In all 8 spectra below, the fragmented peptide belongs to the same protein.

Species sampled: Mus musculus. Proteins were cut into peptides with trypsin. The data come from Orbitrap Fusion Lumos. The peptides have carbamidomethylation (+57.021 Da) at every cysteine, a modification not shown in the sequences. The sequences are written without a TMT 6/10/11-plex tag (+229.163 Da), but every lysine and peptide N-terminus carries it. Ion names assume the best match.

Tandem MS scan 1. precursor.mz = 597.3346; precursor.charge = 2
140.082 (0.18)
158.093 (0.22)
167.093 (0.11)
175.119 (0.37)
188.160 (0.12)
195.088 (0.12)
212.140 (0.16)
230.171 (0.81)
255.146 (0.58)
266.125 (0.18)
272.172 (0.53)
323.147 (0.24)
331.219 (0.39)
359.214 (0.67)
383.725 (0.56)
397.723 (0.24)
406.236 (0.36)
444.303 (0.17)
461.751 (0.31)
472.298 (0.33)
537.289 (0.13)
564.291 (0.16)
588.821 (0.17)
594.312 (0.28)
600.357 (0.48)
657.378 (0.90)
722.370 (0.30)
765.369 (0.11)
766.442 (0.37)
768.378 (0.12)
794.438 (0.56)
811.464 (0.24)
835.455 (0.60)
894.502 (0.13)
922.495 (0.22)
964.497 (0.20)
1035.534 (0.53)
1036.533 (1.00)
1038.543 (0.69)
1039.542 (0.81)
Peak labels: 158.093 y1-NH3; 167.093 GH-CO internal; 175.119 y1; 195.088 GH internal; 230.171 tag ion; 255.146 y2-NH3; 266.125 HQ internal; 272.172 y2; 323.147 QGH internal; 331.219 a1; 359.214 b1; 397.723 b5++; 444.303 a2; 461.751 b6++; 472.298 b2; 537.289 y4; 588.821 p-NH3++; 594.312 y5; 600.357 b3; 657.378 b4; 722.370 y6; 766.442 a5; 794.438 b5; 835.455 y7; 894.502 a6; 922.495 b6
Leading candidate: EIQGHQPR (99%)

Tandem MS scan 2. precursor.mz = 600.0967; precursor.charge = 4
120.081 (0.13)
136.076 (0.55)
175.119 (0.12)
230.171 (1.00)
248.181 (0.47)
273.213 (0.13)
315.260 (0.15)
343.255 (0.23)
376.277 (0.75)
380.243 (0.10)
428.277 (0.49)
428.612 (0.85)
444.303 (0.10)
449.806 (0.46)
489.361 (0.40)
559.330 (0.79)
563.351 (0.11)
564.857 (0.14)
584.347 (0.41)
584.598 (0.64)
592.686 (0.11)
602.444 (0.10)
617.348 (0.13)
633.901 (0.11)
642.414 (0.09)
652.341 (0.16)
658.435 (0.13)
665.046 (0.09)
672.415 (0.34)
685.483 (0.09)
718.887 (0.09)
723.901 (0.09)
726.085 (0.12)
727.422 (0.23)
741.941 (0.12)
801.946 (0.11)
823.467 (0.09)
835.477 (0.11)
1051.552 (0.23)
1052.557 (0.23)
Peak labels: 136.076 Imm-Y; 230.171 tag ion; 315.260 a1; 343.255 b1; 376.277 y1; 444.303 b2; 489.361 y2; 559.330 b3; 602.444 y3; 672.415 b4; 685.483 y4-CH4SO; 835.477 b5; 1051.552 b7; 1052.557 b7 13C
Leading candidate: ITDLYTDLRDGRM[+15.9949]LIK (99%)

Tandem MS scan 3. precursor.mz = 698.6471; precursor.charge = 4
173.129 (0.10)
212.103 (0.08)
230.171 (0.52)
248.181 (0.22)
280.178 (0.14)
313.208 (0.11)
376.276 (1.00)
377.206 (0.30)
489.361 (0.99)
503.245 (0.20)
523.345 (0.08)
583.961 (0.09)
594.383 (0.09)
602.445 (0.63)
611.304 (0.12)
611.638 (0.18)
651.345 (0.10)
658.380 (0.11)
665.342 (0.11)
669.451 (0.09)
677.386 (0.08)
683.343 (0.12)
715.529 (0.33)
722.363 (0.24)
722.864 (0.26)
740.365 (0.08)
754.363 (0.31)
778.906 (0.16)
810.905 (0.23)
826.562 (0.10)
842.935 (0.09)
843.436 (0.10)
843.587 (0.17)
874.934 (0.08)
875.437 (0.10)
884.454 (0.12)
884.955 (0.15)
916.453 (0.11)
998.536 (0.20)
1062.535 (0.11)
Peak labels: 230.171 tag ion; 376.276 y1; 377.206 b1; 489.361 y2; 503.245 b12+++; 523.345 b3-CH4SO; 594.383 b4-CH4SO; 602.445 y3; 658.380 b4; 715.529 y4; 754.363 b12++; 810.905 b13++; 826.562 y5-NH3; 843.587 y5; 874.934 b14++; 875.437 b14++ 13C; 916.453 b15-H2O++; 998.536 b8-CH4SO; 1062.535 b8
Leading candidate: M[+15.9949]PLATSTDHGHNLQTVQLLIK (99%)

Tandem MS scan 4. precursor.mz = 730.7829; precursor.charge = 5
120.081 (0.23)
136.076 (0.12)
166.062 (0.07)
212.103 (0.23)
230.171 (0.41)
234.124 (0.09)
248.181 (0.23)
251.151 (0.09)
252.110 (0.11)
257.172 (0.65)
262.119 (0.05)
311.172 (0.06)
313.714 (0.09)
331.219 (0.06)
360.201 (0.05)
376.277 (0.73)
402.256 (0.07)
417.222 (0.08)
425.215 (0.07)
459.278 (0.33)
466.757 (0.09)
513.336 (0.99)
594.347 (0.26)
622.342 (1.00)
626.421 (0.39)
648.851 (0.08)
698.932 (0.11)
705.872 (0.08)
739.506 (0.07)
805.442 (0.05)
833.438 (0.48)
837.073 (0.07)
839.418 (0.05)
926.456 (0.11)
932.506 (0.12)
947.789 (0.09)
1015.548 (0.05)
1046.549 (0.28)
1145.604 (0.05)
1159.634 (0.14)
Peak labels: 120.081 Imm-F; 136.076 Imm-Y; 212.103 PN internal; 230.171 tag ion; 234.124 NF-CO internal; 251.151 IH internal; 252.110 HN internal; 257.172 y2++; 262.119 NF internal; 311.172 PNV internal; 313.714 y3++; 331.219 b1; 376.277 y1; 402.256 b2; 425.215 PNVN internal; 459.278 b3; 513.336 y2; 594.347 a4; 622.342 b4; 626.421 y3; 648.851 b10++; 705.872 b11++; 739.506 y4; 805.442 a6; 833.438 b6; 932.506 b7; 1046.549 b8; 1159.634 b9
Leading candidate: TAGYPNVNIHNFTTSWRDGM[+15.9949]AFNALIHK (99%)

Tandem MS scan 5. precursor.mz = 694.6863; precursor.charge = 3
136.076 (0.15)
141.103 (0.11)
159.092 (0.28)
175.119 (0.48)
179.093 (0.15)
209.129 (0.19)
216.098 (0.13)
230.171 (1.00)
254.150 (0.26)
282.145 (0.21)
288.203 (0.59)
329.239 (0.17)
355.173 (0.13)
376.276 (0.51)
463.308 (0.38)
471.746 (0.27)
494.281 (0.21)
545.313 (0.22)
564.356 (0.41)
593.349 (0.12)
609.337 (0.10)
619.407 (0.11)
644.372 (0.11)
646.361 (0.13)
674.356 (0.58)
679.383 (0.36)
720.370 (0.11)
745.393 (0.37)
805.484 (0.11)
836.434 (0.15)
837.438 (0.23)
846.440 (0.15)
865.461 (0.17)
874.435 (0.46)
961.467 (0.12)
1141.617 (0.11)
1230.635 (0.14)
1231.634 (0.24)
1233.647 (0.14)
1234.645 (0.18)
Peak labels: 159.092 Imm-W; 216.098 SQ internal; 230.171 tag ion; 329.239 b1; 376.276 y1; 463.308 y2; 545.313 b3; 564.356 y3; 646.361 a4; 674.356 b4; 679.383 y4; 745.393 b5; 846.440 a6; 865.461 y5; 874.435 b6; 961.467 b7
Leading candidate: VSEEAESQQWDTSK (99%)

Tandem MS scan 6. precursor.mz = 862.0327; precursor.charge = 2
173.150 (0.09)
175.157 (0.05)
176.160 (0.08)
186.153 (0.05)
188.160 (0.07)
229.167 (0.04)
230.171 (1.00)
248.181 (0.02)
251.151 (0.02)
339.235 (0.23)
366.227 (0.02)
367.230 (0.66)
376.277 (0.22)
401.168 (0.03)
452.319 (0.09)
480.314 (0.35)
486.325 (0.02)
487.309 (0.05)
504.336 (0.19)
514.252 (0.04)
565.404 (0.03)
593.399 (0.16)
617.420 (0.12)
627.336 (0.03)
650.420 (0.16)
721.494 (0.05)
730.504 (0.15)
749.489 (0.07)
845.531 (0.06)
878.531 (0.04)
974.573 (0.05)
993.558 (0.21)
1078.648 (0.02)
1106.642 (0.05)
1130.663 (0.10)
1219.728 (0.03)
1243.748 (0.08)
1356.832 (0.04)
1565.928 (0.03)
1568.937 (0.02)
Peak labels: 230.171 tag ion; 339.235 a1; 367.230 b1; 376.277 y1; 401.168 GVED internal; 452.319 a2; 480.314 b2; 486.325 y2-H2O; 487.309 y2-NH3; 504.336 y2; 565.404 a3; 593.399 b3; 617.420 y3; 650.420 b4; 721.494 a5; 730.504 y4; 749.489 b5; 845.531 y5; 878.531 b6; 974.573 y6; 993.558 b7; 1078.648 a8; 1106.642 b8; 1130.663 y8; 1219.728 b9; 1243.748 y9; 1356.832 y10
Leading candidate: HLLGVEDLLQK (99%)

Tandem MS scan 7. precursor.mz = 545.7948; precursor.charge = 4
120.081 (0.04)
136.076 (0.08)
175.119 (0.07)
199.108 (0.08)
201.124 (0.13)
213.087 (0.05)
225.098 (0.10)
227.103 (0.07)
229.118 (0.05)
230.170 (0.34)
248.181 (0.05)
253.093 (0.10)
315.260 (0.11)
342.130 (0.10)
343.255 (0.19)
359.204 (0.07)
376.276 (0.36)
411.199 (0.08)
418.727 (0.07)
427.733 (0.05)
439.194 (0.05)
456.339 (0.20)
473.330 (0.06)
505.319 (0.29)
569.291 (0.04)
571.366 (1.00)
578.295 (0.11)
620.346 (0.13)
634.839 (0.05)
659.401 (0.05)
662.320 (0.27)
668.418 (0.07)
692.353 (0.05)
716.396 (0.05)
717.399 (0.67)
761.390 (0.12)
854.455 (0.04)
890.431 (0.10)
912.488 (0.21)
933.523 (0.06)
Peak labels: 199.108 PE-CO internal; 201.124 IS internal; 213.087 DP internal; 225.098 DH-CO internal; 227.103 PE internal; 229.118 LD internal; 230.170 tag ion; 253.093 DH internal; 315.260 a1; 342.130 DPE internal; 343.255 b1; 359.204 y4++; 376.276 y1; 418.727 y5-H2O++; 427.733 y5++; 439.194 SVDH internal; 456.339 b2; 505.319 y2; 569.291 y8-H2O++; 571.366 b3; 578.295 y8++; 620.346 y3; 634.839 y9++; 668.418 b4; 692.353 y10++; 717.399 y4; 854.455 y5; 912.488 b6
Leading candidate: LLDPEDISVDHPDEK (99%)

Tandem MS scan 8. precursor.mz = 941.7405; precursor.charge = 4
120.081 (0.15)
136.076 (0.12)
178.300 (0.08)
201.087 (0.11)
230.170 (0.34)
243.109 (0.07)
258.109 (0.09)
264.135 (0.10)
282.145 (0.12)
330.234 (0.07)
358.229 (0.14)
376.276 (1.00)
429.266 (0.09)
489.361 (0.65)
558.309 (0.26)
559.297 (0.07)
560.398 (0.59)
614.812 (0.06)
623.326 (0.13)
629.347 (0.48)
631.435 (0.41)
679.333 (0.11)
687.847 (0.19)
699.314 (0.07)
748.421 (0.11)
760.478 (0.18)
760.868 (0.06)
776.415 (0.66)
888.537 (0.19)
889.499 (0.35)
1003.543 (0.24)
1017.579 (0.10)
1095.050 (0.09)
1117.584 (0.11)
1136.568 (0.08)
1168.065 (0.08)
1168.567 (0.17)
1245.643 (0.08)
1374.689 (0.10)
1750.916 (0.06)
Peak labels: 120.081 Imm-F; 136.076 Imm-Y; 201.087 AE internal; 230.170 tag ion; 243.109 NQ internal; 258.109 QE internal; 330.234 a1; 358.229 b1; 376.276 y1; 429.266 b2; 489.361 y2; 558.309 b3; 560.398 y3; 629.347 b4; 631.435 y4; 748.421 a5; 760.478 y5; 776.415 b5; 888.537 y7; 889.499 b6; 1003.543 b7; 1017.579 y8; 1117.584 b8; 1168.065 b18++; 1168.567 b18++ 13C; 1245.643 b9; 1374.689 b10
Leading candidate: QAEAFLNNQEYVLAHTEM[+15.9949]PTTLEGAEAAIK (99%)

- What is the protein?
  Spectrin beta chain, non-erythrocytic 1 (Sptbn1, Q62261).